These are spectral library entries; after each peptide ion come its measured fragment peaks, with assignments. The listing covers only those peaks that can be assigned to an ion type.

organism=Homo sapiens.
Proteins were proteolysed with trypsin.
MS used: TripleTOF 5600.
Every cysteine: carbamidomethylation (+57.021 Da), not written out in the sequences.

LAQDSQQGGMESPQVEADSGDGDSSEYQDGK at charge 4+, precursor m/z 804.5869
101.072(13.4) imm(Q)
136.076(11.7) imm(Y)
204.135(26.7) y2
217.084(12.1) internal-ES
226.119(40.5) internal-PQ
260.086(11.9) internal-DSG
319.165(42.0) y3
412.223(17.7) internal-SPQV
428.206(11.1) b4
430.187(19.4) y4-NH3
447.220(31.5) y4
459.181(15.6) internal-QDSQ
515.249(14.7) b5
610.286(100.0) y5
643.304(17.8) b6
721.327(16.2) y6-H2O
739.315(25.3) y6
771.356(25.4) b7
826.373(37.0) y7
828.376(14.4) b8
885.419(28.5) b9
895.397(15.1) y8-H2O
913.389(21.0) y8
998.428(13.4) b10-H2O
1028.432(22.4) y9
1067.442(18.0) y10-H2O
1085.456(31.1) y10
1145.486(13.4) b11
1200.481(18.5) y11
1257.468(23.6) y12
1326.523(19.1) y13-H2O
1457.652(12.5) b14
1459.534(11.8) y14
Est. probability: 99%